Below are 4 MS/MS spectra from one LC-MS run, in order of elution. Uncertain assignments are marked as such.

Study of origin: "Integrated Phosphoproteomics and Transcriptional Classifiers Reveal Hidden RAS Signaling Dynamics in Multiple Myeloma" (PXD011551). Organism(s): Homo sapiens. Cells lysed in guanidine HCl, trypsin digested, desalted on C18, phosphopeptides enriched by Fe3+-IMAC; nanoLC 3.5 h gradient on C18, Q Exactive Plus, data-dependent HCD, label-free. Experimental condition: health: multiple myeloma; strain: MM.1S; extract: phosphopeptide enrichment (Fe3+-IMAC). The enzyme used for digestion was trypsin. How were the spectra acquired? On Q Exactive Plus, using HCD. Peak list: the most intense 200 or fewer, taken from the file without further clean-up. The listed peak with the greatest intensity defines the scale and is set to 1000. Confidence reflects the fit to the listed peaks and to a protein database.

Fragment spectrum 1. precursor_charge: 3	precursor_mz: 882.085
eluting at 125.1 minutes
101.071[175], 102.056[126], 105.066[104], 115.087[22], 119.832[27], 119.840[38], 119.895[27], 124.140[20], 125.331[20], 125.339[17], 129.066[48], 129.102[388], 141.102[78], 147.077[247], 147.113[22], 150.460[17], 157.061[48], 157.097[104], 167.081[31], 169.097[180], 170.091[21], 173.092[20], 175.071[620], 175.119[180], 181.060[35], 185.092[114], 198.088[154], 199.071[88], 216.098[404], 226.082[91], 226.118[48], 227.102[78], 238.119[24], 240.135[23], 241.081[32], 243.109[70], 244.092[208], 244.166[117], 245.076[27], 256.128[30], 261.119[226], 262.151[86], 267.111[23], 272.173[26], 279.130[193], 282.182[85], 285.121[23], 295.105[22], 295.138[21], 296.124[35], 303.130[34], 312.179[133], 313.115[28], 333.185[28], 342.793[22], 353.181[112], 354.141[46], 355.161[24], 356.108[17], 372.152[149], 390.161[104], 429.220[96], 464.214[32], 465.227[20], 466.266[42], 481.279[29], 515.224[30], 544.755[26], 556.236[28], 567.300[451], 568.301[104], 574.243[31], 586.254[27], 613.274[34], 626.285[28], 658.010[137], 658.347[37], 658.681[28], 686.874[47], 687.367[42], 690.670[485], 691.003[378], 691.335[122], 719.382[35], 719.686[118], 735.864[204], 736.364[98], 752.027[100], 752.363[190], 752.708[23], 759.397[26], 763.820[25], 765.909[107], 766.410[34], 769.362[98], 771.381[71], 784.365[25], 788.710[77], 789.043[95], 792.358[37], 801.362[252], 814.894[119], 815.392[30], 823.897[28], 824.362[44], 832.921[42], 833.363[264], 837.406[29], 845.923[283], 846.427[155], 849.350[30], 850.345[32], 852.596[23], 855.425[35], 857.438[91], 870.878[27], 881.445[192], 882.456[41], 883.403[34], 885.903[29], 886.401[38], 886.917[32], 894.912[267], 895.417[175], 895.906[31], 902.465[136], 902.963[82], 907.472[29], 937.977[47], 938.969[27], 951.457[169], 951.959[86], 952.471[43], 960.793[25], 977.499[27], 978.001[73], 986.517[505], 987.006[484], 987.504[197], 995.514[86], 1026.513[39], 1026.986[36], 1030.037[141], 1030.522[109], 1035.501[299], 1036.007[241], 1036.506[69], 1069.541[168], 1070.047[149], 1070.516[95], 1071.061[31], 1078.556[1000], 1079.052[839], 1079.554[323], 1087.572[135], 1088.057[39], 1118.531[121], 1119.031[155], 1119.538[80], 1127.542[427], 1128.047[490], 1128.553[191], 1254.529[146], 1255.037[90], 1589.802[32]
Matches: {"SSSQPSPAIC(+57.02)SAPATLTPRS(+79.97)PHASR at M+1": "moderate, 75%", "SSSQPSPAIC(+57.02)SAPATLT(+79.97)PRSPHASR at M+1": "very weak, 15%", "SSSQPSPAIC(+57.02)SAPAT(+79.97)LTPRSPHASR at M+1": "very weak, 10%"}
Neutral mass: 2643.233 Da (M+1 peak)
Ions assigned under the best match: y1 = 175.12, y2 = 262.15, y3 = 333.19, y5 = 567.30, y9(2+) = 544.76, y13(2+) = 735.86, y14(2+) = 771.38, y15(2+) = 814.89, y16(2+) = 894.91, y17(2+) = 951.46, y19(2+) = 1035.50, y21(2+) = 1127.54, b2 = 175.07, b4 = 390.16, b6 = 574.24, b9 = 855.43, y13-H3PO4(2+) = 686.87, y15-H3PO4(2+) = 765.91, y16-H3PO4(2+) = 845.92, y16-H2O(2+) = 885.90, y16-NH3(2+) = 886.40, y17-H3PO4(2+) = 902.47, y18-H3PO4(2+) = 937.98, y19-H3PO4(2+) = 986.52, y19-NH3(2+) = 1026.99, y20-H3PO4(2+) = 1030.04, y21-H3PO4(2+) = 1078.56, y21-H2O(2+) = 1118.53, b2-H2O = 157.06, b3-H2O = 244.09, b4-H2O = 372.15, b6-H2O = 556.24, b9-H2O = 837.41, a2 = 147.08, internal PA-CO = 141.10, internal PS-CO = 157.10, internal PS-H2O = 167.08, internal PA = 169.10, internal AT = 173.09, internal PS = 185.09, internal SQ-H2O = 198.09, internal SQ = 216.10, internal QP = 226.12, internal SPA-H2O = 238.12, internal APA = 240.14, internal SPA = 256.13, internal PAI = 282.18, internal SSQ-H2O = 285.12, internal SSQ = 303.13, internal PSPA = 353.18, internal PSPAI = 466.27, imm(Q) = 101.07, y5 13C = 568.30, y13(2+) 13C = 736.36, y15-H3PO4(2+) 13C = 766.41, y15(2+) 13C = 815.39, y16-H3PO4(2+) 13C = 846.43, y16(2+) 13C = 895.42, y17-H3PO4(2+) 13C = 902.96, y17(2+) 13C = 951.96, y19(2+) 13C = 1036.01, y19(2+) 13C2 = 1036.51, y21-H3PO4(2+) 13C = 1079.05, y21-H3PO4(2+) 13C2 = 1079.55, y21-H2O(2+) 13C = 1119.03, y21-H2O(2+) 13C2 = 1119.54, y21(2+) 13C = 1128.05, y21(2+) 13C2 = 1128.55

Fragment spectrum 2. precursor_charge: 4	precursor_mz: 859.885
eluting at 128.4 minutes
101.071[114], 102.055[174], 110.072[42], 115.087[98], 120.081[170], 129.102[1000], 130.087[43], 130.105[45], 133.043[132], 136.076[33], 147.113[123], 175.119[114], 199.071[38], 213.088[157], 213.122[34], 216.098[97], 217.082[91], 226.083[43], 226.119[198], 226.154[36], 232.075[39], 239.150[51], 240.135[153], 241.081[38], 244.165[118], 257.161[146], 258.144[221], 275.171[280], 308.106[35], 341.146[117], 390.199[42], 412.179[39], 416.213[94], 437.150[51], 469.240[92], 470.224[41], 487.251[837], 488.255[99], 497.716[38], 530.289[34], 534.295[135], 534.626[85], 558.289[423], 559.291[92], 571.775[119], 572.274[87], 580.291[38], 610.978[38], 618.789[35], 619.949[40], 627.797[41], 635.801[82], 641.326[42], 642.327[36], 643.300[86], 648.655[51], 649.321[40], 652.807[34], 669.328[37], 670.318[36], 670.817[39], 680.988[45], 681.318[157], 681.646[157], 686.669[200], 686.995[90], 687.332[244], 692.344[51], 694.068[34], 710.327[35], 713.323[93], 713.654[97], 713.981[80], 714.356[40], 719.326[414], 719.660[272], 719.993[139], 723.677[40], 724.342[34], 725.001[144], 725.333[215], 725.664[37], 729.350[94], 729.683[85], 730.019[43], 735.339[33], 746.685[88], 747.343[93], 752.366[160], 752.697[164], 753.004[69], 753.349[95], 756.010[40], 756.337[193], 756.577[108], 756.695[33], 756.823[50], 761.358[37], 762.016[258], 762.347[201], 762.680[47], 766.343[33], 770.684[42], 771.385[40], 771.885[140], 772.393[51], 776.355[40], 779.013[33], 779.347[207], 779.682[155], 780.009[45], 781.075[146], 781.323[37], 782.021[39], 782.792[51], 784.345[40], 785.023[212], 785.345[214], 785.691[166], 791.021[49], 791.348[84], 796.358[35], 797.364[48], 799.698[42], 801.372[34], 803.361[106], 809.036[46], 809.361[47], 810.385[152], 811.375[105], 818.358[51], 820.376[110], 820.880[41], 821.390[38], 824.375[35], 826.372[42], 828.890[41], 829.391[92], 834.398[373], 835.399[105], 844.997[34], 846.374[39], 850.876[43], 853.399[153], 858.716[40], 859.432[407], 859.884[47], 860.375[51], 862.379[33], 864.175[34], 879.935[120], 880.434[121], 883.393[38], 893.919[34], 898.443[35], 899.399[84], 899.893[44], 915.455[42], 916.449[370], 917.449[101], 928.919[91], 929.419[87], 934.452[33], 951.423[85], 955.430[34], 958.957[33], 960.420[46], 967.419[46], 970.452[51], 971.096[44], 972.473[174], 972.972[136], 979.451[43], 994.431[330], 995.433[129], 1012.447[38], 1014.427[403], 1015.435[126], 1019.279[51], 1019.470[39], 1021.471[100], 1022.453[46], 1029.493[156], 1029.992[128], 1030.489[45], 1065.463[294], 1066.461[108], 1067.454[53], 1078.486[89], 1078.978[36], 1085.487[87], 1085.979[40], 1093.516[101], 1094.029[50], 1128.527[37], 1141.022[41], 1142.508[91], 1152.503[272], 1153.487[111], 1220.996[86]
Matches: {"FLS(+79.97)RSVEDVRPHHTDANNQSAC(+57.02)FEAPDQK at M+1": "weak, 55%", "FLSRS(+79.97)VEDVRPHHTDANNQSAC(+57.02)FEAPDQK at M+1": "weak, 40%"}
Neutral mass: 3435.511 Da (M+1 peak)
Ions assigned under the best match: y1 = 147.11, y2 = 275.17, y3 = 390.20, y4 = 487.25, y5 = 558.29, y6 = 687.33, y7 = 834.40, y8 = 994.43, y8(2+) = 497.72, y9 = 1065.46, y10 = 1152.50, y22(3+) = 846.37, y25(3+) = 951.42, b7 = 899.40, b8 = 1014.43, b12(2+) = 752.37, b15(2+) = 928.92, b16(3+) = 643.30, b17(2+) = 1021.47, b17(3+) = 681.32, b18(2+) = 1078.49, b18(3+) = 719.33, b19(2+) = 1142.51, b19(3+) = 762.02, b20(3+) = 791.02, y1-H2O = 129.10, y1-NH3 = 130.09, y2-H2O = 257.16, y2-NH3 = 258.14, y4-H2O = 469.24, y4-NH3 = 470.22, y6-H2O = 669.33, y14-H2O(2+) = 781.32, y20-NH3(2+) = 1153.49, b8-H3PO4 = 916.45, b13-H3PO4(2+) = 771.89, b15-H3PO4(2+) = 879.94, b16-H3PO4(2+) = 915.46, b16-H2O(2+) = 955.43, b17-H3PO4(2+) = 972.47, b17-H2O(2+) = 1012.45, b18-H3PO4(2+) = 1029.49, b19-H3PO4(2+) = 1093.52, internal TD-H2O = 199.07, internal PD = 213.09, internal QS = 216.10, internal TD = 217.08, internal AC(+57.02) = 232.08, internal C(+57.02)F = 308.11, internal PDQ = 341.15, internal APDQ = 412.18, internal C(+57.02)FE = 437.15, imm(Q) = 101.07, imm(E) = 102.06, imm(H) = 110.07, imm(F) = 120.08, imm(C(cam)) = 133.04, y1-H2O 13C = 130.11, y4 13C = 488.26, y5 13C = 559.29, b17(3+) 13C = 681.65, b18(3+) 13C = 719.66, b18(3+) 13C2 = 719.99, b19(3+) 13C = 762.35, b19(3+) 13C2 = 762.68, b13-H3PO4(2+) 13C = 772.39, y7 13C = 835.40, b15-H3PO4(2+) 13C = 880.43, b8-H3PO4 13C = 917.45, b15(2+) 13C = 929.42, b17-H3PO4(2+) 13C = 972.97, y8 13C = 995.43, b8 13C = 1015.44, b18-H3PO4(2+) 13C = 1029.99, b18-H3PO4(2+) 13C2 = 1030.49, y9 13C = 1066.46

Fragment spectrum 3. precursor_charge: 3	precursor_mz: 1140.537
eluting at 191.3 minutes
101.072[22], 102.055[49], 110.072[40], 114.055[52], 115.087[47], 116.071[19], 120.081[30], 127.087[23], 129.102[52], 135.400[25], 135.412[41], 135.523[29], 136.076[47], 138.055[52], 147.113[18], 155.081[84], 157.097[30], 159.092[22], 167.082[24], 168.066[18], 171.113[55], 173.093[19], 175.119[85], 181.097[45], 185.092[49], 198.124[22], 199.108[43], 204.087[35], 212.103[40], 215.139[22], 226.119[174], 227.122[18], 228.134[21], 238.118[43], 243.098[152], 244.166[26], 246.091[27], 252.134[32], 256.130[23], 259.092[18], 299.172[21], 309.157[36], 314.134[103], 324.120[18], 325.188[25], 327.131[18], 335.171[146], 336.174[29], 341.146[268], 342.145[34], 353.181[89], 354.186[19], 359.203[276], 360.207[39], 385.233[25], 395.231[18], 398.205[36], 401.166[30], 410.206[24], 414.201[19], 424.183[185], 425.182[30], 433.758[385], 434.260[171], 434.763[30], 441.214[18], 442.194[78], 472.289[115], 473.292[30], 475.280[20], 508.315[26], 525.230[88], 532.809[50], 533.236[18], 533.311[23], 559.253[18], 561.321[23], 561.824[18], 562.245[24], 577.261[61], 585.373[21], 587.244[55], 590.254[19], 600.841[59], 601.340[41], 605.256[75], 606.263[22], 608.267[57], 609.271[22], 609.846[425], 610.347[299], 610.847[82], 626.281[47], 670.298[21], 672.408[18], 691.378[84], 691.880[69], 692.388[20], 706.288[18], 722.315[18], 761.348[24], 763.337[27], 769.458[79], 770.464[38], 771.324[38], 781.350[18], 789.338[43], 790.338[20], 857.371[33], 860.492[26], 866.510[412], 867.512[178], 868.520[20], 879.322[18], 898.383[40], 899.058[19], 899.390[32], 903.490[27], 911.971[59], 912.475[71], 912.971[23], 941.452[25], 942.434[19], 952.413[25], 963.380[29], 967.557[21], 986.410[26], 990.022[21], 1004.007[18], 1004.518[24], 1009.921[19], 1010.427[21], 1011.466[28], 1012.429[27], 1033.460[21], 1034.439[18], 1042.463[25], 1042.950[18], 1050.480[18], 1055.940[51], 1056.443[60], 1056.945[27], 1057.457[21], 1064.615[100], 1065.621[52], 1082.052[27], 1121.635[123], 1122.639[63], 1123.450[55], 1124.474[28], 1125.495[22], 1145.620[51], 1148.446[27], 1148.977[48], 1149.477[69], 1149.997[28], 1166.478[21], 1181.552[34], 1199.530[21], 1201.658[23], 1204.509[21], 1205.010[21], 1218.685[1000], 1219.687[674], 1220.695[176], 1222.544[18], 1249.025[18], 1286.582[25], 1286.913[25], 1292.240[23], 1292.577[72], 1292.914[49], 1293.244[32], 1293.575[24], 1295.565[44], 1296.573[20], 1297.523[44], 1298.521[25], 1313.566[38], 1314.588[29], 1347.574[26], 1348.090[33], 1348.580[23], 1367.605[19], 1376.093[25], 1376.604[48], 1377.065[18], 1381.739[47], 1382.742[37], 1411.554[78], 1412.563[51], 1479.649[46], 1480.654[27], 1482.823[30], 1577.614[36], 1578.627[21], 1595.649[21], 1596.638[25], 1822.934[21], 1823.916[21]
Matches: {"TSSDS(+79.97)ALHTSVMNPSPQDTYPGPTPPSILPSR at M+2": "very weak, 25%", "TSS(+79.97)DSALHTSVMNPSPQDTYPGPTPPSILPSR at M+2": "very weak, 20%", "TS(+79.97)SDSALHTSVMNPSPQDTYPGPTPPSILPSR at M+2": "very weak, 15%", "T(+79.97)SSDSALHTSVMNPSPQDTYPGPTPPSILPSR at M+2": "very weak, 10%"}
Neutral mass: 3418.589 Da (M+2 peak)
Ions assigned under the best match: y1 = 175.12, y3 = 359.20, y4 = 472.29, y5 = 585.37, y6 = 672.41, y7 = 769.46, y7(2+) = 385.23, y8 = 866.51, y8(2+) = 433.76, y9 = 967.56, y10 = 1064.62, y10(2+) = 532.81, y11 = 1121.64, y11(2+) = 561.32, y12 = 1218.69, y12(2+) = 609.85, y13 = 1381.74, y13(2+) = 691.38, y17 = 1822.93, y17(2+) = 911.97, y19(2+) = 1004.01, b8 = 879.32, b11 = 1166.48, b12 = 1297.52, b13 = 1411.55, b13(2+) = 706.29, b15 = 1595.65, b21(2+) = 1148.98, y4-NH3(2+) = 228.13, y9-H2O(2+) = 475.28, y12-NH3 = 1201.66, y12-H2O(2+) = 600.84, b8-H3PO4 = 781.35, b12-H3PO4 = 1199.53, b19-H2O(2+) = 1009.92, internal PG-CO = 127.09, internal PG = 155.08, internal PS-CO = 157.10, internal PS-H2O = 167.08, internal PT-CO = 171.11, internal PT-H2O = 181.10, internal PS = 185.09, internal PQ-CO = 198.12, internal PT = 199.11, internal NP = 212.10, internal PQ = 226.12, internal GPT-H2O = 238.12, internal MN = 246.09, internal PGP = 252.13, internal GPT = 256.13, internal PQD = 341.15, internal PGPT = 353.18, internal PPSI = 395.23, internal PSPQ = 410.21, internal PQDT = 442.19, internal PPSIL = 508.32, internal PSPQD = 525.23, internal PQDTY = 605.26, internal PSPQDT = 626.28, imm(Q) = 101.07, imm(H) = 110.07, imm(Y) = 136.08, internal PQ 13C = 227.12, internal PQD 13C = 342.15, internal PGPT 13C = 354.19, y3 13C = 360.21, y8(2+) 13C = 434.26, y8(2+) 13C2 = 434.76, y4 13C = 473.29, y10(2+) 13C = 533.31, y11(2+) 13C = 561.82, y12-H2O(2+) 13C = 601.34, internal PQDTY 13C = 606.26, y12(2+) 13C = 610.35, y12(2+) 13C2 = 610.85, y13(2+) 13C = 691.88, y7 13C = 770.46, y8 13C = 867.51, y8 13C2 = 868.52, y17(2+) 13C = 912.48, y17(2+) 13C2 = 912.97, y19(2+) 13C = 1004.52, b19-H2O(2+) 13C = 1010.43, y10 13C = 1065.62, y11 13C = 1122.64, b21(2+) 13C = 1149.48, y12 13C = 1219.69, y12 13C2 = 1220.70, b12 13C = 1298.52, y13 13C = 1382.74, b13 13C = 1412.56

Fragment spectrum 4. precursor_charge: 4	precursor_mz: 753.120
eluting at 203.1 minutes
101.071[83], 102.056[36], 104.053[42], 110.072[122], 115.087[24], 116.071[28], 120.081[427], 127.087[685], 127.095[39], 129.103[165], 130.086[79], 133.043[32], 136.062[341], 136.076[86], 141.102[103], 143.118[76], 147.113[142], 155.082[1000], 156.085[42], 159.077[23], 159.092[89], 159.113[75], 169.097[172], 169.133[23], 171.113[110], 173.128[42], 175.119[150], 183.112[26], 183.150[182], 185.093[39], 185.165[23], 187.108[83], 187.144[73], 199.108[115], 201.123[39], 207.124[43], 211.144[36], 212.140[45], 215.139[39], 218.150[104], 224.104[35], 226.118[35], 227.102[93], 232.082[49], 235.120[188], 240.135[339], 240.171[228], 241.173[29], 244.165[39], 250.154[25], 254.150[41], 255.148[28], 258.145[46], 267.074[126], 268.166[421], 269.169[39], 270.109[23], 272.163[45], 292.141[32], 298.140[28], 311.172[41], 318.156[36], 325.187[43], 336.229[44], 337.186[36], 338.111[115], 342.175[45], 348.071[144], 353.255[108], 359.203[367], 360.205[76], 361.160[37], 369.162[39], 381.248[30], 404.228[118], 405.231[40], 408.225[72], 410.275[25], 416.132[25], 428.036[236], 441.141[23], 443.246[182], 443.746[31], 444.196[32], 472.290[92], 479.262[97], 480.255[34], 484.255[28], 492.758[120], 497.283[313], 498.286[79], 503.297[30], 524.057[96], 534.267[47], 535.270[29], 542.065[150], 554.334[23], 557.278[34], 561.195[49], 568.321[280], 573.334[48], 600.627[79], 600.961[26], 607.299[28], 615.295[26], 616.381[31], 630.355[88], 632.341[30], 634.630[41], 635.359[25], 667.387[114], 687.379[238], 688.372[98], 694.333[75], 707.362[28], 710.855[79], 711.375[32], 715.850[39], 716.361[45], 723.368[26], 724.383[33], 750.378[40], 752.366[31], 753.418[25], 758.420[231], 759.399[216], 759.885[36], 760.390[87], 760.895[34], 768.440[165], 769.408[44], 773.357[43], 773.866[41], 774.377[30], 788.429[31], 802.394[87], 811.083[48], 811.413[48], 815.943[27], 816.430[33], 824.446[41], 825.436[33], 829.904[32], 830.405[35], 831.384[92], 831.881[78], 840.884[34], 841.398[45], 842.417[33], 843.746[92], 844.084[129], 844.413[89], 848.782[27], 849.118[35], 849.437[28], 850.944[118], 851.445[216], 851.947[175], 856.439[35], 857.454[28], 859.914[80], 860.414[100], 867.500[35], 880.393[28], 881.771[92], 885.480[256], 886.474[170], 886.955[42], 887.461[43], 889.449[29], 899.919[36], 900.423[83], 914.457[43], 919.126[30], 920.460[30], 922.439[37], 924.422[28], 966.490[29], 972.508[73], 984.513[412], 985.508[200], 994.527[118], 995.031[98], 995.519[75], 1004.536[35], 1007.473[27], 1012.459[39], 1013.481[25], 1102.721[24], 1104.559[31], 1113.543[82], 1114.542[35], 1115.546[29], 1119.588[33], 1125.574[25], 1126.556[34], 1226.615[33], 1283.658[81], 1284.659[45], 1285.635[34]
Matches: {"GPILGS(+79.97)PHT(+79.97)PLFLPHGLEPEAGGTLPSR at M+2": "very strong, 99%"}
Intensity explained: 45%; Bonds covered: 17 of 27; Neutral mass: 3008.451 Da (M+2 peak)
Ions assigned: y1 = 175.12, y3 = 359.20, y4 = 472.29, y5 = 573.33, y6 = 630.36, y7 = 687.38, y8 = 758.42, y10 = 984.51, y10(2+) = 492.76, y11 = 1113.54, y11(2+) = 557.28, y13 = 1283.66, y14(2+) = 710.86, y15(2+) = 759.40, y16(2+) = 815.94, y19(2+) = 994.53, b2 = 155.08, b3 = 268.17, b4 = 381.25, b18(2+) = 1012.46, y3-NH3 = 342.18, y10-H2O = 966.49, y15-H2O(2+) = 750.38, b3-H2O = 250.15, b16-H3PO4(2+) = 842.42, a2 = 127.09, a3 = 240.17, a4 = 353.26, internal LG-CO = 143.12, internal GT = 159.08, internal LG = 171.11, internal PI-CO = 183.15, internal PS = 185.09, internal TL-CO = 187.14, internal EP-CO = 199.11, internal PH-CO = 207.12, internal PI = 211.14, internal TL = 215.14, internal EP = 227.10, internal PH = 235.12, internal GTL-H2O = 254.15, internal GTL = 272.16, internal PHG = 292.14, internal PEA = 298.14, internal LGS(+79.97) = 338.11, internal PHT(+79.97) = 416.13, internal PHGLE = 534.27, imm(E) = 102.06, imm(H) = 110.07, imm(F) = 120.08, b2 13C = 156.09, a3 13C = 241.17, b3 13C = 269.17, y3 13C = 360.21, internal PHGLE 13C = 535.27, y10 13C = 985.51, y19(2+) 13C = 995.03, y11 13C = 1114.54, y11 13C2 = 1115.55, y13 13C = 1284.66